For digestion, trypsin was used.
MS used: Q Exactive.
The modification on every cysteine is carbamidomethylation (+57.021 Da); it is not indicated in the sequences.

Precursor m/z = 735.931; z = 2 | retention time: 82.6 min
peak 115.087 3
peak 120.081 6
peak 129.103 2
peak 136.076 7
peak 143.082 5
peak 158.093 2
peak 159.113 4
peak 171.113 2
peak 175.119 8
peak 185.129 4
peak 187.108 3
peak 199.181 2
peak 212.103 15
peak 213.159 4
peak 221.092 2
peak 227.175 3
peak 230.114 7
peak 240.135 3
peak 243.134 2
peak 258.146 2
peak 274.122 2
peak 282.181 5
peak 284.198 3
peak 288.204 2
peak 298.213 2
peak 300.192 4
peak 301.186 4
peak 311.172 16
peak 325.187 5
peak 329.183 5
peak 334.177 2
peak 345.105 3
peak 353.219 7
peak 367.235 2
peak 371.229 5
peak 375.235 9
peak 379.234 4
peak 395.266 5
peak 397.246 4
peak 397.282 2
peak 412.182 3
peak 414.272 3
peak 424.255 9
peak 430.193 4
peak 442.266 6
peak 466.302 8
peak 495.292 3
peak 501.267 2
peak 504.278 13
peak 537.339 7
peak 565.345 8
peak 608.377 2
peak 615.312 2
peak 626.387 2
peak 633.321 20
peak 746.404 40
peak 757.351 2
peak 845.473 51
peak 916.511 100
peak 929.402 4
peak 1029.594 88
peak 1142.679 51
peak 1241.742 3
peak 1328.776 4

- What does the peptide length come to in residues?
  The peptide is 14 residues long.

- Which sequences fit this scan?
  AASVLLAVLEESLR, 0.99

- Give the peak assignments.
  175.119 = y1, 288.204 = y2, 375.235 = y3, 504.278 = y4, 633.321 = y5, 746.404 = y6, 845.473 = y7, 916.511 = y8, 1029.594 = y9, 1142.679 = y10, 1241.742 = y11, 1328.776 = y12, 143.082 = b2, 230.114 = b3, 329.183 = b4, 442.266 = b5, 626.387 = b7, 158.093 = y1-NH3, 615.312 = y5-H2O, 212.103 = b3-H2O, 311.172 = b4-H2O, 424.255 = b5-H2O, 537.339 = b6-H2O, 608.377 = b7-H2O, 115.087 = a2, 301.186 = a4, 414.272 = a5, 159.113 = int. SV-CO, 171.113 = int. AV, 185.129 = int. LA, 187.108 = int. SV, 199.181 = int. LL-CO, 213.159 = int. VL, 227.175 = int. LL, 240.135 = int. ASV-H2O, 243.134 = int. LE, 258.146 = int. ASV, 282.181 = int. SVL-H2O, 284.198 = int. LAV, 298.213 = int. LLA, 300.192 = int. SVL, 371.229 = int. ASVL, 397.282 = int. VLLA

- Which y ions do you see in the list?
  y1, y2, y3, y4, y5, y6, y7, y8, y9, y10, y11 and y12.